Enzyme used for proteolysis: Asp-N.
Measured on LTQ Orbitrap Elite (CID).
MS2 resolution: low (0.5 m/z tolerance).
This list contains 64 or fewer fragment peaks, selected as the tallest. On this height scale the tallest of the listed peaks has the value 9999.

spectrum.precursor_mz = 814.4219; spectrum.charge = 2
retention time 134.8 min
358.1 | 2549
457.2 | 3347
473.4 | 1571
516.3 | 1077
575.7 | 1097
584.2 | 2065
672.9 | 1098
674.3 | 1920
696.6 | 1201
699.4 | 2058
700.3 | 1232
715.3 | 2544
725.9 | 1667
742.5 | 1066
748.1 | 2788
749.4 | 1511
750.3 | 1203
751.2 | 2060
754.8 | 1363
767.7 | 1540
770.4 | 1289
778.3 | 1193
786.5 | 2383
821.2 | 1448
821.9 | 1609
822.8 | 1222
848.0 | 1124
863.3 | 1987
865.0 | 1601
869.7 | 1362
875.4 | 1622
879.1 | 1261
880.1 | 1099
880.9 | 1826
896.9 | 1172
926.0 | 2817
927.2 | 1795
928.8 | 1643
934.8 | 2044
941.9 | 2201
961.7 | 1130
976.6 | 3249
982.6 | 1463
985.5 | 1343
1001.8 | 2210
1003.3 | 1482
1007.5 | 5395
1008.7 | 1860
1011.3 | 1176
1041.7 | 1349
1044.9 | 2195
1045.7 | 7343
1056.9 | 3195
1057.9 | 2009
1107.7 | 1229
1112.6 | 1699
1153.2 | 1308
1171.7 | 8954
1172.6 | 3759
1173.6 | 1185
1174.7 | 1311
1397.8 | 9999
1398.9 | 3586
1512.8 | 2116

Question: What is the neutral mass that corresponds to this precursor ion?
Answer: It comes to 1626.829 Da, via (m/z − 1.00728) × 2.

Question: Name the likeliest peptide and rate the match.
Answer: DEIVPLFNIAWVDP (99%)

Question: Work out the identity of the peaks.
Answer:
358.1	b3+
457.2	b4+
516.3	y4+
786.5	a7+
1041.7	b9+
1112.6	b10+
1171.7	y10+
1172.6	y10+ M+1
1397.8	b12+
1398.9	b12+ M+1
1512.8	y13+ or b13+

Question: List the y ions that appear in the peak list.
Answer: y4 and y10.

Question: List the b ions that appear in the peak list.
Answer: b3, b4, b9, b10 and b12.

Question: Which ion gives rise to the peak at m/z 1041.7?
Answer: m/z 1041.7 represents b9+, namely the first 9 residues (DEIVPLFNI), charge 1+.